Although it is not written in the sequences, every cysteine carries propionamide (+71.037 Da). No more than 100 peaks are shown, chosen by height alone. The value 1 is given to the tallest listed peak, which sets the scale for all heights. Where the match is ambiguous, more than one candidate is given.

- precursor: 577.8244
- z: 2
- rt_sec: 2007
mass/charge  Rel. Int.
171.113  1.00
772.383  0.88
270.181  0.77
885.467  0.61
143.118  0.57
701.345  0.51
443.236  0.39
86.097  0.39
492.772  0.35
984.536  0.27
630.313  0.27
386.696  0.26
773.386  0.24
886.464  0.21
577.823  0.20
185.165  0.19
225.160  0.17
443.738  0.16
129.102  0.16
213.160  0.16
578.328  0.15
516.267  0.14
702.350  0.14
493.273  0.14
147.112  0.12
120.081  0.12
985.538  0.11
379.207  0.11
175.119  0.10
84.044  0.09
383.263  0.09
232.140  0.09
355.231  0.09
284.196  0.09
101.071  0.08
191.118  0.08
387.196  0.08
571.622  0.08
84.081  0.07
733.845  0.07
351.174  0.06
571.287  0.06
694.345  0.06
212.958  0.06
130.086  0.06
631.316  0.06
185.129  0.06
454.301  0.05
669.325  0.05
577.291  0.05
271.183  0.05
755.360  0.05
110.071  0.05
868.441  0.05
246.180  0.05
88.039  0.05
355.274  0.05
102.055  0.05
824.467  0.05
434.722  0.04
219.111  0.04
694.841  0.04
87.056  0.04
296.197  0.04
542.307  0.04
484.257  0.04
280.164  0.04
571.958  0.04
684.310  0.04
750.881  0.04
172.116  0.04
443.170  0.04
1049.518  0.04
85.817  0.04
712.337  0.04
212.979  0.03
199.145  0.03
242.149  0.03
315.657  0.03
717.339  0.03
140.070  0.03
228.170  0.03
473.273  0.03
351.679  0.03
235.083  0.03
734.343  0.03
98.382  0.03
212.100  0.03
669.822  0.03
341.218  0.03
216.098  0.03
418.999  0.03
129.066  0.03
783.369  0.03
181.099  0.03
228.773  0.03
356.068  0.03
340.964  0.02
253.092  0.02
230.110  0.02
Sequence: AVVLAANHFGR [0.99]
Modifications: none; Formula: C52H83N17O13; Calculated monoisotopic mass: 1153.6356 Da; Precursor error: -1.2 ppm; Explained intensity: 79%; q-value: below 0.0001; Protein's organism: Bos taurus; Residues whose order the peaks leave open: none
Peaks accounted for:
imm L/I	86.097
imm N	87.056
imm H	110.071
imm F	120.081
a2	143.118
b2	171.113
b2 M+1	172.116
y1	175.119
int(LA)	185.129
int(VL-CO)	185.165
int(VV)	199.145
int(VL)	213.160
y2	232.140
b3	270.181
b3 M+1	271.183
int(VLA)	284.196
y5^2	315.657
y6^2	351.174
y6^2 M+1	351.679
int(VLAA)	355.231
y3	379.207
b4	383.263
y7^2	386.696
y7^2 M+1	387.196
y8-NH3^2	434.722
y8^2	443.236
y8^2 M+1	443.738
b5	454.301
y9-NH3^2	484.257
y9^2	492.772
y9^2 M+1	493.273
y4	516.267
y10^2	542.307
p^2	577.823
p^2 M+1	578.328
y5	630.313
y5 M+1	631.316
y6	701.345
y6 M+1	702.350
y7-NH3	755.360
y7	772.383
y7 M+1	773.386
y8-NH3	868.441
y8	885.467
y8 M+1	886.464
y9	984.536
y9 M+1	985.538

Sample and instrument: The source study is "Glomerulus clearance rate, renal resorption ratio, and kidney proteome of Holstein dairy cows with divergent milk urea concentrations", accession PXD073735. The sample was sourced from Bos taurus. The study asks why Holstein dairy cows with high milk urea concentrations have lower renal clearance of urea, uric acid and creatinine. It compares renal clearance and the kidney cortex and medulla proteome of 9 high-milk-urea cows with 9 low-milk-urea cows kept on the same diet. Sample conditions: strain: German Holstein; material: kidney cortex and medulla; medium: total mixed ration, 15% crude protein. Protease used: trypsin. Analysis was carried out on Q Exactive HF.